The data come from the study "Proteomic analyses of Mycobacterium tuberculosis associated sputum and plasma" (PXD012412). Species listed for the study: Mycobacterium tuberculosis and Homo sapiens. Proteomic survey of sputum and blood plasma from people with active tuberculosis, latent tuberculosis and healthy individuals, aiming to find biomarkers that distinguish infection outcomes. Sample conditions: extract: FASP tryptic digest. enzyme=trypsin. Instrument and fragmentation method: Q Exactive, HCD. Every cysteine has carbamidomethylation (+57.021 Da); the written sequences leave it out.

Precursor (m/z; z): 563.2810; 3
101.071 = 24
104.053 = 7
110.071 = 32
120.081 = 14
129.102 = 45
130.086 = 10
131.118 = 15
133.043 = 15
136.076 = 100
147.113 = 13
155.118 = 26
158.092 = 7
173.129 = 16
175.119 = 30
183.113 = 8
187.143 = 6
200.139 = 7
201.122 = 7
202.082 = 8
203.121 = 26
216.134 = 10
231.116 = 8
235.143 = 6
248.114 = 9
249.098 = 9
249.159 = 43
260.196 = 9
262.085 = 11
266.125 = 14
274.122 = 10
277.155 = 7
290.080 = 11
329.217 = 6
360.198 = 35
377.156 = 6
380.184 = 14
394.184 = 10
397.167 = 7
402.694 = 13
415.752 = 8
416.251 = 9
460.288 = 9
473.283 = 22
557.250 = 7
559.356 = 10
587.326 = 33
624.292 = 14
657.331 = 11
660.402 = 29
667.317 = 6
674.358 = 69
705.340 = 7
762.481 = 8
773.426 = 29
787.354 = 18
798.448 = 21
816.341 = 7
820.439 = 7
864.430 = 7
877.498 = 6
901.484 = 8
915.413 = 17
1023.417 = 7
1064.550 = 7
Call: VMQHQYQVSNLGQR
Confidence: 0.99
Close rivals: nothing close
Modifications: none; Monoisotopic mass: 1686.8260 Da; Bond coverage: 9 of 13; Protein match: Integrin alpha-M (ITGAM, P11215); Location: 950-963; Protein's organism: Homo sapiens
Peak annotations:
101.071 = 24 "Q immonium"
104.053 = 7 "M immonium"
110.071 = 32 "H immonium"
120.081 = 14 "unassigned"
129.102 = 45 "unassigned"
130.086 = 10 "unassigned"
131.118 = 15 "unassigned"
133.043 = 15 "unassigned"
136.076 = 100 "Y immonium"
147.113 = 13 "unassigned"
155.118 = 26 "unassigned"
158.092 = 7 "y1-17"
173.129 = 16 "unassigned"
175.119 = 30 "y1"
183.113 = 8 "unassigned"
187.143 = 6 "unassigned"
200.139 = 7 "unassigned"
201.122 = 7 "unassigned"
202.082 = 8 "internal SN"
203.121 = 26 "a2"
216.134 = 10 "unassigned"
231.116 = 8 "b2"
235.143 = 6 "unassigned"
248.114 = 9 "unassigned"
249.098 = 9 "unassigned"
249.159 = 43 "unassigned"
260.196 = 9 "unassigned"
262.085 = 11 "unassigned"
266.125 = 14 "internal QH"
274.122 = 10 "unassigned"
277.155 = 7 "unassigned"
290.080 = 11 "unassigned"
329.217 = 6 "unassigned"
360.198 = 35 "y3"
377.156 = 6 "unassigned"
380.184 = 14 "unassigned"
394.184 = 10 "b6^2"
397.167 = 7 "internal MQH"
402.694 = 13 "unassigned"
415.752 = 8 "unassigned"
416.251 = 9 "unassigned"
460.288 = 9 "unassigned"
473.283 = 22 "y4"
557.250 = 7 "internal QHQY"
559.356 = 10 "unassigned"
587.326 = 33 "y5"
624.292 = 14 "b5"
657.331 = 11 "y6-17"
660.402 = 29 "unassigned"
667.317 = 6 "unassigned"
674.358 = 69 "y6"
705.340 = 7 "unassigned"
762.481 = 8 "unassigned"
773.426 = 29 "y7"
787.354 = 18 "b6"
798.448 = 21 "unassigned"
816.341 = 7 "unassigned"
820.439 = 7 "unassigned"
864.430 = 7 "unassigned"
877.498 = 6 "unassigned"
901.484 = 8 "y8"
915.413 = 17 "b7"
1023.417 = 7 "unassigned"
1064.550 = 7 "y9"